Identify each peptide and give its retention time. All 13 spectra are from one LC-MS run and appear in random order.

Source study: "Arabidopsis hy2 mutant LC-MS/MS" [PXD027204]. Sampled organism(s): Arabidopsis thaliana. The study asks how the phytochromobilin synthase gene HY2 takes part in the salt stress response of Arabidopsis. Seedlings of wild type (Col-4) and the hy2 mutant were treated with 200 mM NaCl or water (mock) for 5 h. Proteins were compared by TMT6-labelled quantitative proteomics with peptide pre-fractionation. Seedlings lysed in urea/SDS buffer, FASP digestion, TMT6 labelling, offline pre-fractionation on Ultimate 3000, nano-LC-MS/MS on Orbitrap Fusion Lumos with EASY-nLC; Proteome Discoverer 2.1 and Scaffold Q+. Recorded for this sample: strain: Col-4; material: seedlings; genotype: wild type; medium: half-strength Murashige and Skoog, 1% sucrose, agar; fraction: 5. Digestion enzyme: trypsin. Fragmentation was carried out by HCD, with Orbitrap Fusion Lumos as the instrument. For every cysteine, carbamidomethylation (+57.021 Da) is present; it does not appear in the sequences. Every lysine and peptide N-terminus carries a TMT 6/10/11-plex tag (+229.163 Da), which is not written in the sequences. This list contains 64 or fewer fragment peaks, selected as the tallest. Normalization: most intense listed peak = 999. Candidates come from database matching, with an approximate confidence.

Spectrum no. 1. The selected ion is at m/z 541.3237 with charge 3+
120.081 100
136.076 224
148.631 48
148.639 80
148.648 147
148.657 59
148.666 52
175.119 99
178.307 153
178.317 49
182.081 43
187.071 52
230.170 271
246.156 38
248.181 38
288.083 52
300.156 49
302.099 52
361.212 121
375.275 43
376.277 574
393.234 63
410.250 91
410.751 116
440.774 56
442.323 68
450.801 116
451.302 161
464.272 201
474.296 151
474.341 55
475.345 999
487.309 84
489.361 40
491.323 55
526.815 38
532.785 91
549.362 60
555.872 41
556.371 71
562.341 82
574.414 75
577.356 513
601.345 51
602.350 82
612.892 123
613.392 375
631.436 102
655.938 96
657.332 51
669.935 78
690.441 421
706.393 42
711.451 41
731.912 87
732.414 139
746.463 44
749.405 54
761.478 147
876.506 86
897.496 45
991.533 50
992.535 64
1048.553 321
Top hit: YAILADDGVVK, 99%
Matched peaks:
m/z 376.277: y1
m/z 475.345: y2
m/z 574.414: y3
m/z 631.436: y4
m/z 746.463: y5
m/z 393.234: b1
m/z 464.272: b2
m/z 577.356: b3
m/z 690.441: b4
m/z 761.478: b5
m/z 876.506: b6
m/z 991.533: b7
m/z 1048.553: b8
m/z 549.362: a3
m/z 187.071: int AD
m/z 288.083: int DDG
m/z 300.156: int LAD
m/z 302.099: int ADD
m/z 136.076: imm Y
m/z 230.170: intact tag
Recorded at 79.8 min

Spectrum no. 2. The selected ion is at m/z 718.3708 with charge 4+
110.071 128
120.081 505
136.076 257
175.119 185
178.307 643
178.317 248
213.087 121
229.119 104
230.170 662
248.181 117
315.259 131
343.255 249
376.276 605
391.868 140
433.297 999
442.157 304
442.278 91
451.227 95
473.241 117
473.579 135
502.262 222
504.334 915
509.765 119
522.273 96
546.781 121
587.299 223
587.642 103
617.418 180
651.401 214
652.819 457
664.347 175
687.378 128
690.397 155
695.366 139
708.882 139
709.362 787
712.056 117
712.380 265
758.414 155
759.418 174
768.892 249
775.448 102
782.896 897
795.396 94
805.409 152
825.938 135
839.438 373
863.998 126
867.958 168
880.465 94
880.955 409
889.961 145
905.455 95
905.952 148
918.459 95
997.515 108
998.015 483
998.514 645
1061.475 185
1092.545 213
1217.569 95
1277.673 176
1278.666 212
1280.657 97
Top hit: KECHCMLFLTPDNDFAGK, 99%
Matched peaks:
m/z 376.276: y1
m/z 433.297: y2
m/z 504.334: y3
m/z 651.401: y4
m/z 880.465: y6
m/z 1092.545: y8
m/z 546.781: y8^2
m/z 587.299: b5^2
m/z 391.868: b5^3
m/z 652.819: b6^2
m/z 709.362: b7^2
m/z 473.241: b7^3
m/z 782.896: b8^2
m/z 839.438: b9^2
m/z 889.961: b10^2
m/z 880.955: b10-H2O^2
m/z 213.087: int PD
m/z 442.157: int PDND
m/z 110.071: imm H
m/z 120.081: imm F
m/z 230.170: intact tag
m/z 473.579: b7^3 M+1
Recorded at 80.9 min

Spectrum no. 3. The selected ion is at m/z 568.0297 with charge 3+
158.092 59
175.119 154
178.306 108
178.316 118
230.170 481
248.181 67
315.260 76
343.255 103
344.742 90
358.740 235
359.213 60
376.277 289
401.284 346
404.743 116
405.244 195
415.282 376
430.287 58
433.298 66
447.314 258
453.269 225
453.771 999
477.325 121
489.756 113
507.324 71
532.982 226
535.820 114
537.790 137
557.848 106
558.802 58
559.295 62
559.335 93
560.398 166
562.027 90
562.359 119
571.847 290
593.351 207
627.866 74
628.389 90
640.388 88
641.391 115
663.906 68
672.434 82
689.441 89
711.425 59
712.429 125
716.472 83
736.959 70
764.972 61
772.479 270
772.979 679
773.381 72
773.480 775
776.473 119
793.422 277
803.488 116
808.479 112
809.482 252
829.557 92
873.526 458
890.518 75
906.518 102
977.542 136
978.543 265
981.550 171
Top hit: EKIPSEIAK, 99%
Matched peaks:
m/z 376.277: y1
m/z 447.314: y2
m/z 560.398: y3
m/z 689.441: y4
m/z 776.473: y5
m/z 873.526: y6
m/z 672.434: y8^2
m/z 359.213: b1
m/z 716.472: b2
m/z 358.740: b2^2
m/z 829.557: b3
m/z 415.282: b3^2
m/z 507.324: b5^2
m/z 571.847: b6^2
m/z 628.389: b7^2
m/z 663.906: b8^2
m/z 430.287: y2-NH3
m/z 562.027: parent-H2O^3
m/z 562.359: parent-NH3^3
m/z 230.170: intact tag
Probably co-isolated: ISYPISAR, 2+, precursor 568.34. Ions: y1 175.119, b3 593.351, y7 793.422, b5 803.488, b6 890.518
Recorded at 49.1 min

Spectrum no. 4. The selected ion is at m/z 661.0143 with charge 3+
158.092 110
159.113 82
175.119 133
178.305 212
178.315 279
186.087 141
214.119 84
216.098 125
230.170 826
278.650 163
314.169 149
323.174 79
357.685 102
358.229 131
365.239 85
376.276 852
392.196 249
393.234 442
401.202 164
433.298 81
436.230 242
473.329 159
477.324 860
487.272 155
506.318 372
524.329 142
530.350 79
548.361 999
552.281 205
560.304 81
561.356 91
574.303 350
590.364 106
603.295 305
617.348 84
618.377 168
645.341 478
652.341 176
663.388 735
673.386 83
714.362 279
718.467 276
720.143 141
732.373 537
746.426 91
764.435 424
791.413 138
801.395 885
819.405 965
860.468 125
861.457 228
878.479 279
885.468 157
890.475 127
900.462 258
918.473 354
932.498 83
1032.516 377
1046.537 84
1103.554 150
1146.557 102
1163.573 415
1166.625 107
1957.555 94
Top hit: QESASSVNANTDATK, 99%
Matched peaks:
m/z 376.276: y1
m/z 477.324: y2
m/z 548.361: y3
m/z 663.388: y4
m/z 764.435: y5
m/z 878.479: y6
m/z 358.229: b1
m/z 487.272: b2
m/z 574.303: b3
m/z 645.341: b4
m/z 732.373: b5
m/z 819.405: b6
m/z 918.473: b7
m/z 1032.516: b8
m/z 1103.554: b9
m/z 530.350: y3-H2O
m/z 746.426: y5-H2O
m/z 860.468: y6-H2O
m/z 861.457: y6-NH3
m/z 932.498: y7-NH3
m/z 1046.537: y8-NH3
m/z 714.362: b5-H2O
m/z 801.395: b6-H2O
m/z 900.462: b7-H2O
m/z 617.348: a4
m/z 791.413: a6
m/z 890.475: a7
m/z 158.092: int NA-CO
m/z 186.087: int NA
m/z 214.119: int VN
m/z 216.098: int NT
m/z 230.170: intact tag
Recorded at 25.4 min

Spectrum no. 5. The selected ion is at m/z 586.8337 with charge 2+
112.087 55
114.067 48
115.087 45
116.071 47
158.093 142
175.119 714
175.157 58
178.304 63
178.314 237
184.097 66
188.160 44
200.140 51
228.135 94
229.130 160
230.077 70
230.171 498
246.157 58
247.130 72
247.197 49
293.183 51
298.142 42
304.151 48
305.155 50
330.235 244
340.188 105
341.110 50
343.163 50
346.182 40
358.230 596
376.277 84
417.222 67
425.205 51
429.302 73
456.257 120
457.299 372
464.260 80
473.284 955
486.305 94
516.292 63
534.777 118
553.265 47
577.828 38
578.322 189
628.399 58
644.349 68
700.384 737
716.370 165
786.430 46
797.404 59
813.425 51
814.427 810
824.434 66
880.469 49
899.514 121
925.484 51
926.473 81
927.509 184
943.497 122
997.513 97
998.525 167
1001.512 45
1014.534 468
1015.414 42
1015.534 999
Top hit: QVQDNLAR, 98%
Matched peaks:
m/z 175.119: y1
m/z 246.157: y2
m/z 473.284: y4
m/z 716.370: y6
m/z 358.230: b1
m/z 457.299: b2
m/z 700.384: b4
m/z 814.427: b5
m/z 927.509: b6
m/z 158.093: y1-NH3
m/z 229.130: y2-NH3
m/z 456.257: y4-NH3
m/z 797.404: b5-NH3
m/z 330.235: a1
m/z 429.302: a2
m/z 786.430: a5
m/z 899.514: a6
m/z 577.828: parent-H2O^2
m/z 578.322: parent-NH3^2
m/z 200.140: int VQ-CO
m/z 228.135: int VQ
m/z 230.077: int DN
m/z 343.163: int VQD
m/z 112.087: imm R-NH3
m/z 230.171: intact tag
Recorded at 20.2 min

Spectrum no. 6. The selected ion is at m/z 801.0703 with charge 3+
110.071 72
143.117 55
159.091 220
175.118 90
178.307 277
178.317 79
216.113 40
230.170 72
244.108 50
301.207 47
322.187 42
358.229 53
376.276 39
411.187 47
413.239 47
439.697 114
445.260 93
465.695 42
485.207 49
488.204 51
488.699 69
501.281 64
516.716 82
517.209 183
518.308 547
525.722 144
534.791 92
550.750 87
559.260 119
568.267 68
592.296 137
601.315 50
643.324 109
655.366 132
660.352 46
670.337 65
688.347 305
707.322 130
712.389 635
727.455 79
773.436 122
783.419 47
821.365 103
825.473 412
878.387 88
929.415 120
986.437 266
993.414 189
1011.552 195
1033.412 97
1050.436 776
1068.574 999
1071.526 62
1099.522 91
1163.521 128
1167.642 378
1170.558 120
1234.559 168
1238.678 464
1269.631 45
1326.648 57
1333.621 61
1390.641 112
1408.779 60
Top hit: AGSM[Oxidation]DNGDGIAVGWLGHPVFR, 99%
Matched peaks:
m/z 175.118: y1
m/z 322.187: y2
m/z 518.308: y4
m/z 655.366: y5
m/z 712.389: y6
m/z 825.473: y7
m/z 413.239: y7^2
m/z 1011.552: y8
m/z 1068.574: y9
m/z 534.791: y9^2
m/z 1167.642: y10
m/z 1238.678: y11
m/z 1408.779: y13
m/z 301.207: b1
m/z 358.229: b2
m/z 445.260: b3
m/z 592.296: b4
m/z 707.322: b5
m/z 821.365: b6
m/z 878.387: b7
m/z 993.414: b8
m/z 1050.436: b9
m/z 1163.521: b10
m/z 1234.559: b11
m/z 1333.621: b12
m/z 1390.641: b13
m/z 501.281: y4-NH3
m/z 643.324: b5-CH4SO
m/z 929.415: b8-CH4SO
m/z 986.437: b9-CH4SO
m/z 1033.412: b9-NH3
m/z 1099.522: b10-CH4SO
m/z 1170.558: b11-CH4SO
m/z 1269.631: b12-CH4SO
m/z 1326.648: b13-CH4SO
m/z 216.113: int GW-CO
m/z 244.108: int GW
m/z 110.071: imm H
m/z 159.091: imm W
m/z 230.170: intact tag
Recorded at 88.7 min

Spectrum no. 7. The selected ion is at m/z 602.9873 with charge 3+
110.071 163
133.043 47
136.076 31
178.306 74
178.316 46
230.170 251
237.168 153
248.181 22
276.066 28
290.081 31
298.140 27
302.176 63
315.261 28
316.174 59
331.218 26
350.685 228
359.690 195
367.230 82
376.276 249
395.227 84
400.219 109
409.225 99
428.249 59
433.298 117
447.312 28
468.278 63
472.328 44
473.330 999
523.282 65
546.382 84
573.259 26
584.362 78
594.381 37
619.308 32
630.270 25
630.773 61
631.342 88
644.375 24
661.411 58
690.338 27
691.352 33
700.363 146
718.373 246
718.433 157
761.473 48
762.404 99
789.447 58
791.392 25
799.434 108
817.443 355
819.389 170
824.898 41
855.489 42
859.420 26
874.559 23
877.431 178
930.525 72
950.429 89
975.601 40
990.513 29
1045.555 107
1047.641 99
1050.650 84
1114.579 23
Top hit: HTYSVIDCEPK, 99%
Matched peaks:
m/z 376.276: y1
m/z 473.330: y2
m/z 237.168: y2^2
m/z 762.404: y4
m/z 877.431: y5
m/z 990.513: y6
m/z 367.230: b1
m/z 468.278: b2
m/z 631.342: b3
m/z 316.174: b3^2
m/z 718.373: b4
m/z 359.690: b4^2
m/z 817.443: b5
m/z 409.225: b5^2
m/z 930.525: b6
m/z 1045.555: b7
m/z 523.282: b7^2
m/z 584.362: y3-H2O
m/z 859.420: y5-H2O
m/z 700.363: b4-H2O
m/z 350.685: b4-H2O^2
m/z 799.434: b5-H2O
m/z 400.219: b5-H2O^2
m/z 789.447: a5
m/z 276.066: int DC
m/z 290.081: int CE
m/z 110.071: imm H
m/z 133.043: imm C(cam)
m/z 136.076: imm Y
m/z 230.170: intact tag
Recorded at 43.0 min

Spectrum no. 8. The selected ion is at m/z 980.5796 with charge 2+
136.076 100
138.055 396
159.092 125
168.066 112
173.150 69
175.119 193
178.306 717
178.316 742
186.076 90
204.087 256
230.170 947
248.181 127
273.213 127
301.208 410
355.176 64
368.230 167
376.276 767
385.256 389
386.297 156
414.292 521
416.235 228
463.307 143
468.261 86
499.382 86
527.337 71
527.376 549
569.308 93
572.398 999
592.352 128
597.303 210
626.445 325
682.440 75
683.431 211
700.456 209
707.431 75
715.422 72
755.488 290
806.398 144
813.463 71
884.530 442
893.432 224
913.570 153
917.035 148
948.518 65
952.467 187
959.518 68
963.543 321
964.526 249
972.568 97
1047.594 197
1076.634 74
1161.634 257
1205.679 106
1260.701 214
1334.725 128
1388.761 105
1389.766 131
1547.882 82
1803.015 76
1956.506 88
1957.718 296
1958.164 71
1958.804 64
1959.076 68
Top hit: AILVEEYNVQPVK, 99%
Matched peaks:
m/z 376.276: y1
m/z 572.398: y3
m/z 700.456: y4
m/z 913.570: y6
m/z 1076.634: y7
m/z 1205.679: y8
m/z 1334.725: y9
m/z 301.208: b1
m/z 414.292: b2
m/z 527.376: b3
m/z 626.445: b4
m/z 755.488: b5
m/z 884.530: b6
m/z 1047.594: b7
m/z 1161.634: b8
m/z 1260.701: b9
m/z 1388.761: b10
m/z 683.431: y4-NH3
m/z 273.213: a1
m/z 386.297: a2
m/z 499.382: a3
m/z 136.076: imm Y
m/z 230.170: intact tag
m/z 1389.766: b10 M+1
Recorded at 80.9 min

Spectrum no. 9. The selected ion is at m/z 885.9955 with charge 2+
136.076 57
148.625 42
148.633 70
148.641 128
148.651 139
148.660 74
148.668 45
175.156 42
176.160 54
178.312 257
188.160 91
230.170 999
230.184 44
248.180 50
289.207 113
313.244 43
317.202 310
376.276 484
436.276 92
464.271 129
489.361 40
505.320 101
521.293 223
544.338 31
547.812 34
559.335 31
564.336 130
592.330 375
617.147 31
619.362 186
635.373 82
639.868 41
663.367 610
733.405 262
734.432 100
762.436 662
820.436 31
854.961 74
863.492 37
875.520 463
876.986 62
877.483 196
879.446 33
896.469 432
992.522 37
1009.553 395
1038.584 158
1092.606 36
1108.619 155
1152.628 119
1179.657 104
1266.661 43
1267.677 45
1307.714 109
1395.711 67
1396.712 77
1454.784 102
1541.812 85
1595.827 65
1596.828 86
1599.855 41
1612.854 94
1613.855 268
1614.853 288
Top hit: SFGAAVIYNNEK, 99%
Matched peaks:
m/z 376.276: y1
m/z 505.320: y2
m/z 619.362: y3
m/z 733.405: y4
m/z 896.469: y5
m/z 1009.553: y6
m/z 1108.619: y7
m/z 1179.657: y8
m/z 1307.714: y10
m/z 1454.784: y11
m/z 317.202: b1
m/z 464.271: b2
m/z 521.293: b3
m/z 592.330: b4
m/z 663.367: b5
m/z 762.436: b6
m/z 875.520: b7
m/z 1038.584: b8
m/z 1152.628: b9
m/z 1266.661: b10
m/z 1395.711: b11
m/z 879.446: y5-NH3
m/z 992.522: y6-NH3
m/z 289.207: a1
m/z 436.276: a2
m/z 564.336: a4
m/z 635.373: a5
m/z 876.986: parent-H2O^2
m/z 877.483: parent-NH3^2
m/z 136.076: imm Y
m/z 230.170: intact tag
m/z 1396.712: b11 M+1
Recorded at 68.1 min

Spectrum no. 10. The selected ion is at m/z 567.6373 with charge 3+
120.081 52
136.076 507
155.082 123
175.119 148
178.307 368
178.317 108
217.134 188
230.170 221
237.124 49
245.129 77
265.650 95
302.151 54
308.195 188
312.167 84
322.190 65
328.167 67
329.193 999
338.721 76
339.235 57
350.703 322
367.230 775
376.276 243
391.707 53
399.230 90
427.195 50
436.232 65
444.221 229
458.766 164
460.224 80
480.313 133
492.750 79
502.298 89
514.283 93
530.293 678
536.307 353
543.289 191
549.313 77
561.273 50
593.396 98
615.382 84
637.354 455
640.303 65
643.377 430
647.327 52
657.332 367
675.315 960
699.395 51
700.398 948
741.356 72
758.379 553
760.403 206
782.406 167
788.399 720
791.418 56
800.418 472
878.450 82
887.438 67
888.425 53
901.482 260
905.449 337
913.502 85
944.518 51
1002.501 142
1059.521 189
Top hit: DDTNILYTCK, 99%
Matched peaks:
m/z 376.276: y1
m/z 536.307: y2
m/z 637.354: y3
m/z 800.418: y4
m/z 913.502: y5
m/z 460.224: b2
m/z 561.273: b3
m/z 675.315: b4
m/z 788.399: b5
m/z 901.482: b6
m/z 782.406: y4-H2O
m/z 391.707: y4-H2O^2
m/z 760.403: a5
m/z 136.076: imm Y
m/z 230.170: intact tag
Probably co-isolated: HYLGPFTNVDGPR, 3+, precursor 567.97. Ions: y1 175.119, y3 329.193, y4 444.221, b2 530.293, y5 543.289, b3 643.377, y6 657.332, b4 700.398, y7 758.379, y8 905.449, b6 944.518, y9 1002.501, y10 1059.521
Recorded at 59.9 min

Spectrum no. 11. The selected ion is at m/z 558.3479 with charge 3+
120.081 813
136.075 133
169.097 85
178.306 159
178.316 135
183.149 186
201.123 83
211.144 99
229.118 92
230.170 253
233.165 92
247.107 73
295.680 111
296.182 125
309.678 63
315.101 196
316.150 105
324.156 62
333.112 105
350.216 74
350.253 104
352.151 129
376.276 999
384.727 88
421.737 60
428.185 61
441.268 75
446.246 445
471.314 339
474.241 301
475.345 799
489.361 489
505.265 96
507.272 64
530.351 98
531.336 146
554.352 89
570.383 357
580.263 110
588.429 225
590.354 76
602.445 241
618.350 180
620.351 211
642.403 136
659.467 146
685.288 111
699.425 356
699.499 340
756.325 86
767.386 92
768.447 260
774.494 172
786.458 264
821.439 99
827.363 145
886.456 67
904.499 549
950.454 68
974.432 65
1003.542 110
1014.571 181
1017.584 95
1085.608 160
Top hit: AGIVESLDALVK, 99%
Matched peaks:
m/z 376.276: y1
m/z 475.345: y2
m/z 588.429: y3
m/z 659.467: y4
m/z 774.494: y5
m/z 471.314: b3
m/z 570.383: b4
m/z 699.425: b5
m/z 786.458: b6
m/z 1014.571: b8
m/z 1085.608: b9
m/z 768.447: b6-H2O
m/z 316.150: int VES
m/z 230.170: intact tag
Recorded at 101.3 min

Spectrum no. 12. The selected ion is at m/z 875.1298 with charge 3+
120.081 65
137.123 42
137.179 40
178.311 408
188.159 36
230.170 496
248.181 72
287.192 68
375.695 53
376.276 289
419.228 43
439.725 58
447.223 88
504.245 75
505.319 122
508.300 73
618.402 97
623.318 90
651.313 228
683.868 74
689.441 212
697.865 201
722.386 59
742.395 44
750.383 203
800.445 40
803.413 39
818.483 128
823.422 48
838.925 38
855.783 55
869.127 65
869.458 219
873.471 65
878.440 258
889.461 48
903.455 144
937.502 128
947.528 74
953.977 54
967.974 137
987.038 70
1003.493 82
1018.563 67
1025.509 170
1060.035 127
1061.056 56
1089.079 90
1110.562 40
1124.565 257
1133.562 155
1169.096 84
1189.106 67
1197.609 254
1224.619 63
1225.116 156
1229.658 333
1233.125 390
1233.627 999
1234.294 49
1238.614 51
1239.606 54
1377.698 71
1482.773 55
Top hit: GCGFVQFVNRPNAEEALEK, 99%
Matched peaks:
m/z 376.276: y1
m/z 505.319: y2
m/z 618.402: y3
m/z 689.441: y4
m/z 818.483: y5
m/z 947.528: y6
m/z 1018.563: y7
m/z 1229.658: y9
m/z 873.471: y13^2
m/z 937.502: y14^2
m/z 987.038: y15^2
m/z 1089.079: y17^2
m/z 1169.096: y18^2
m/z 287.192: b1
m/z 447.223: b2
m/z 504.245: b3
m/z 651.313: b4
m/z 750.383: b5
m/z 878.440: b6
m/z 1025.509: b7
m/z 1238.614: b9
m/z 697.865: b10^2
m/z 803.413: b12^2
m/z 838.925: b13^2
m/z 903.455: b14^2
m/z 967.974: b15^2
m/z 1003.493: b16^2
m/z 1060.035: b17^2
m/z 1482.773: y11-NH3
m/z 1377.698: b10-NH3
m/z 419.228: a2
m/z 623.318: a4
m/z 722.386: a5
m/z 869.127: parent-H2O^3
m/z 869.458: parent-NH3^3
m/z 120.081: imm F
m/z 230.170: intact tag
Recorded at 81.4 min

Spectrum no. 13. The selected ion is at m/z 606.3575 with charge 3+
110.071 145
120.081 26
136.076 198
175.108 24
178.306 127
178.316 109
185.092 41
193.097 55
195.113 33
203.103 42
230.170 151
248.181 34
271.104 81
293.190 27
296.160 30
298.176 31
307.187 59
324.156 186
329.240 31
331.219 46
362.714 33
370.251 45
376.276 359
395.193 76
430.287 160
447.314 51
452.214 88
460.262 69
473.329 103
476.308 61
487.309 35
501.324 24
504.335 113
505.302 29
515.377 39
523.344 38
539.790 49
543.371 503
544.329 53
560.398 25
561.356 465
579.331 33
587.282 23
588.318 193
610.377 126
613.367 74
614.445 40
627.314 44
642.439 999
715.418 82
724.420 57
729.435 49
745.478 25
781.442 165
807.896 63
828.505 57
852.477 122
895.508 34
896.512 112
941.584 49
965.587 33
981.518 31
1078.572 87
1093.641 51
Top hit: TVIVPPEAGYGQK, 99%
Matched peaks:
m/z 376.276: y1
m/z 504.335: y2
m/z 561.356: y3
m/z 724.420: y4
m/z 362.714: y4^2
m/z 781.442: y5
m/z 852.477: y6
m/z 981.518: y7
m/z 1078.572: y8
m/z 539.790: y8^2
m/z 588.318: y9^2
m/z 331.219: b1
m/z 430.287: b2
m/z 543.371: b3
m/z 642.439: b4
m/z 965.587: b7
m/z 1093.641: b9
m/z 487.309: y2-NH3
m/z 544.329: y3-NH3
m/z 515.377: a3
m/z 614.445: a4
m/z 195.113: int PP
m/z 324.156: int PPE
m/z 395.193: int PPEA
m/z 452.214: int PPEAG
m/z 136.076: imm Y
m/z 230.170: intact tag
Recorded at 62.3 min